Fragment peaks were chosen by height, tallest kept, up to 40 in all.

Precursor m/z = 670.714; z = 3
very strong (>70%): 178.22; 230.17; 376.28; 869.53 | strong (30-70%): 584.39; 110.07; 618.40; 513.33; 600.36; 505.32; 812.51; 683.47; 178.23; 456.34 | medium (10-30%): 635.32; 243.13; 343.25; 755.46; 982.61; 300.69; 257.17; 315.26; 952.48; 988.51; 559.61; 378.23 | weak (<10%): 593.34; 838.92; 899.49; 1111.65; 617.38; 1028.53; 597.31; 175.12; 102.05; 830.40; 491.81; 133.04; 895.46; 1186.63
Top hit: [TMT6plex]-LLQVEGLENNASHK[TMT6plex]
Confidence: probable
Other contenders: nothing close
Molecular formula: C82[13C]8H150N22[15N]2O27
Theoretical neutral mass: 2009.1311 Da
Share of listed intensity explained: 64%
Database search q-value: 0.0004
Precursor neutral mass: 2009.120 Da
Matched peaks: 230.17 whole tag, 376.28 y1, 869.53 b6, 584.39 b3, 110.07 imm H, 513.33 y2, 600.36 y3, 812.51 b5, 683.47 b4, 456.34 b2, 243.13 internal-LE, 343.25 b1, 982.61 b7, 300.69 y3++, 257.17 y2++, 315.26 a1, 899.49 y6, 1111.65 b8, 1028.53 y7, 102.05 imm E

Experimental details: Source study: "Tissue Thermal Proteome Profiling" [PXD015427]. Organism of origin: Rattus norvegicus. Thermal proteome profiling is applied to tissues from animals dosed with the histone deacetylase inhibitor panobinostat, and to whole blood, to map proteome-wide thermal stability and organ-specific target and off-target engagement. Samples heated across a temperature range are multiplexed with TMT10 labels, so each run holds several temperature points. Digested with trypsin. Acquired on Q Exactive with HCD.